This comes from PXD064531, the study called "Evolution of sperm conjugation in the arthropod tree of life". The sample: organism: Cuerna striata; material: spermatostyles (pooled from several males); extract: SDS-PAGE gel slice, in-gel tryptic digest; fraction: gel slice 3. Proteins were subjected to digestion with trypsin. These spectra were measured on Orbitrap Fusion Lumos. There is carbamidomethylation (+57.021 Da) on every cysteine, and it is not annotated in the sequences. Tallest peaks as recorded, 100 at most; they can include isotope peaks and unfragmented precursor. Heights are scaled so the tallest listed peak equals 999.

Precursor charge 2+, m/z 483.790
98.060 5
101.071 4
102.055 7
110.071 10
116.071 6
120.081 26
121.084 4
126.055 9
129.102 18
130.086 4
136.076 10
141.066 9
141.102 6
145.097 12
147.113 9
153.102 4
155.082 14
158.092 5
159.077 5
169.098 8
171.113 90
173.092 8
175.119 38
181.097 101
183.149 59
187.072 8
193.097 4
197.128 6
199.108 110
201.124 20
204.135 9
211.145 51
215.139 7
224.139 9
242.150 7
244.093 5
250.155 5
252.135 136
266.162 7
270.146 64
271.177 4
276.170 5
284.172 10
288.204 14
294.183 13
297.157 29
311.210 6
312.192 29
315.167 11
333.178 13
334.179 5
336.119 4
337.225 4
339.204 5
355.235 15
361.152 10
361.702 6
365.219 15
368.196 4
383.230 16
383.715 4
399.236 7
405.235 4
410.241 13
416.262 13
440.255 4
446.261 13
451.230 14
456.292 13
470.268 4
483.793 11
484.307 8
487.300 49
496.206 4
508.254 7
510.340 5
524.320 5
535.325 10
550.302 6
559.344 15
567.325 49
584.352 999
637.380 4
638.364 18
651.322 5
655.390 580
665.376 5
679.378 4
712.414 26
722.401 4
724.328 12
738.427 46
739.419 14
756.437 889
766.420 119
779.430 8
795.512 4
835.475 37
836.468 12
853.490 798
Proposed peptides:
* IPTAPAQLR (99%)
Modifications: none
Chemical formula: C43H75N13O12
Calculated mass: 965.5658 Da
Share of listed intensity explained: 88%
Backbone bonds with an ion: 8 of 8
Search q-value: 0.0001
Fragment ions: y1 = 175.12; y2 = 288.20; y3 = 416.26; y4 = 487.30; y5 = 584.35; y6 = 655.39; y7 = 756.44; y8 = 853.49; b2 = 211.15; b3 = 312.19; b4 = 383.23; b7 = 679.38; y1-NH3 = 158.09; y2-NH3 = 271.18; y3-NH3 = 399.24; y4-NH3 = 470.27; y5-NH3 = 567.33; y6-NH3 = 638.36; y7-H2O = 738.43; y8-H2O = 835.48; y8-NH3 = 836.47; b3-H2O = 294.18; b4-H2O = 365.22; a2 = 183.15; a4 = 355.24; precursor(2+) = 483.79; internal-AP-CO = 141.10; internal-TA-CO = 145.10; internal-TA-H2O = 155.08; internal-AP = 169.10; internal-PT-CO = 171.11; internal-TA = 173.09; internal-PT-H2O = 181.10; internal-PT = 199.11; internal-QL = 242.15; internal-PTA-H2O = 252.14; internal-PTA = 270.15; internal-PAQ = 297.16; internal-APAQ = 368.20; internal-PAQL = 410.24; imm. Q = 101.07